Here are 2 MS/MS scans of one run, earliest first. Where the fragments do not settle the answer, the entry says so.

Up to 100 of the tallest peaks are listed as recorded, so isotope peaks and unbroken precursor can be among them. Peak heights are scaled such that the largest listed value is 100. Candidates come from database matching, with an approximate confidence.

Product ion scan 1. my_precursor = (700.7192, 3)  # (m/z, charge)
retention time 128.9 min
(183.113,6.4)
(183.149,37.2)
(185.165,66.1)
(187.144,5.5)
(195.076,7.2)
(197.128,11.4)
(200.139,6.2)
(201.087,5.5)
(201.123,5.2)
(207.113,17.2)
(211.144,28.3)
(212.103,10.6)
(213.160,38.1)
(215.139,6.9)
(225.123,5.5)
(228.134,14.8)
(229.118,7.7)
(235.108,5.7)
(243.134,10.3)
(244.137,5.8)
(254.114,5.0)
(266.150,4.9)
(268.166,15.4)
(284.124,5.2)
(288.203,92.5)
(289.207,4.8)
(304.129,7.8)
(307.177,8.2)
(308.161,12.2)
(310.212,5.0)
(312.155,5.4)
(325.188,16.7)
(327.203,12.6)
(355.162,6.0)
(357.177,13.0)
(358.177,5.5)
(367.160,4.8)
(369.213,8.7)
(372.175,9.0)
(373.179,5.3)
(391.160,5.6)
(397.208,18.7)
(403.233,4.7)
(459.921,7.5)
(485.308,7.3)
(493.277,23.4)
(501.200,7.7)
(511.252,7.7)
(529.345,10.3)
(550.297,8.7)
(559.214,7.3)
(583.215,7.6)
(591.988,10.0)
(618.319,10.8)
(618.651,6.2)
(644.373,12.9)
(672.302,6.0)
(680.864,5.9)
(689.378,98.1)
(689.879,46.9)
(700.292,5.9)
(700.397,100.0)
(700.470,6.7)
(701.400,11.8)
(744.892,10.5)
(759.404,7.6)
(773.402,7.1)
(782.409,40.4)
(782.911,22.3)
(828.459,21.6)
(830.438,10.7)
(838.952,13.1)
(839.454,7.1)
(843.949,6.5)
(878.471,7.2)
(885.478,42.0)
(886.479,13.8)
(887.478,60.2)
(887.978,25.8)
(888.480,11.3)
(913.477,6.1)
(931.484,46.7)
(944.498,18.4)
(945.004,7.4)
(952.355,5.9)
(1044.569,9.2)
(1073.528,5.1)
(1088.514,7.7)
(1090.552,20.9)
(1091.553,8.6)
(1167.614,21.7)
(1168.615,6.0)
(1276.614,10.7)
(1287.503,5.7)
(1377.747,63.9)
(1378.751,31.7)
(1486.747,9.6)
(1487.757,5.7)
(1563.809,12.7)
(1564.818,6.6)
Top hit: VINPLGEPID[Dehydrated]GKGPINTDIR [0.90]
Molecular formula: C93H154N26O29
Precursor mass error: -0.8 ppm
Observed mass: 2099.136 Da
Peak identities: 288.20 -> y2 | 403.23 -> y3 | 618.32 -> y5 | 828.46 -> y7 | 885.48 -> y8 | 1167.61 -> y11 | 1377.75 -> y13 | 689.38 -> y13^2 | 1563.81 -> y15 | 782.41 -> y15^2 | 838.95 -> y16^2 | 887.48 -> y17^2 | 591.99 -> y17^3 | 944.50 -> y18^2 | 213.16 -> b2 | 327.20 -> b3 | 680.86 -> y13-NH3^2 | 744.89 -> y14-H2O^2 | 773.40 -> y15-H2O^2 | 830.44 -> y16-NH3^2 | 878.47 -> y17-H2O^2 | 185.17 -> a2 | 183.15 -> int PL-CO | 200.14 -> int IN-CO | 201.12 -> int DI-CO | 211.14 -> int PL | 212.10 -> int NP | 228.13 -> int IN | 229.12 -> int DI | 268.17 -> int PLG | 284.12 -> int GEP | 308.16 -> int PID[Dehydrated] | 325.19 -> int INP | 397.21 -> int PLGE | 493.28 -> int PID[Dehydrated]GK | 550.30 -> int PID[Dehydrated]GKG | 289.21 -> y2 isotope | 689.88 -> y13^2 isotope | 782.91 -> y15^2 isotope | 839.45 -> y16^2 isotope | 886.48 -> y8 isotope | 887.98 -> y17^2 isotope | 888.48 -> y17^2 2nd isotope | 945.00 -> y18^2 isotope | 1168.62 -> y11 isotope | 1378.75 -> y13 isotope | 1564.82 -> y15 isotope

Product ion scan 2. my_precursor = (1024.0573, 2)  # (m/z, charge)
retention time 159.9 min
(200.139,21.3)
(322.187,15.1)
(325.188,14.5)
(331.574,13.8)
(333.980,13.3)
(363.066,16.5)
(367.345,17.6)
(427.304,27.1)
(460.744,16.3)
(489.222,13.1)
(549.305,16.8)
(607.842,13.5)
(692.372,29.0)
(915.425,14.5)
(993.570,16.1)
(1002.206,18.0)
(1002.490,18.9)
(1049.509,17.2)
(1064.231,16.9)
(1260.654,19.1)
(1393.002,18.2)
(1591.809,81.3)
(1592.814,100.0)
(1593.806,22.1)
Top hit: KVNIPSFLVSPGDQIEFR as its M+1 isotope [0.60] / something else [0.40]
Observed mass: 2046.100 Da (M+1 peak)
Peak identities: 322.19 -> y2 | 692.37 -> y5 | 1260.65 -> y11 | 1591.81 -> y14 | 325.19 -> b3-NH3 | 1592.81 -> y14 isotope | 1593.81 -> y14 2nd isotope

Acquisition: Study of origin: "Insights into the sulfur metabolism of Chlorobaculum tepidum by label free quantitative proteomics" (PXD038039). This sample is of Chlorobaculum tepidum TLS origin. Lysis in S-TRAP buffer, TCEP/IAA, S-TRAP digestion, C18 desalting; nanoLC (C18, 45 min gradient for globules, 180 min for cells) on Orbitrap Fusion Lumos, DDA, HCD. Recorded for this sample: material: whole cell lysate; time: 40 hours post incubation. Proteolytic enzyme: trypsin. The spectra were recorded with HCD fragmentation.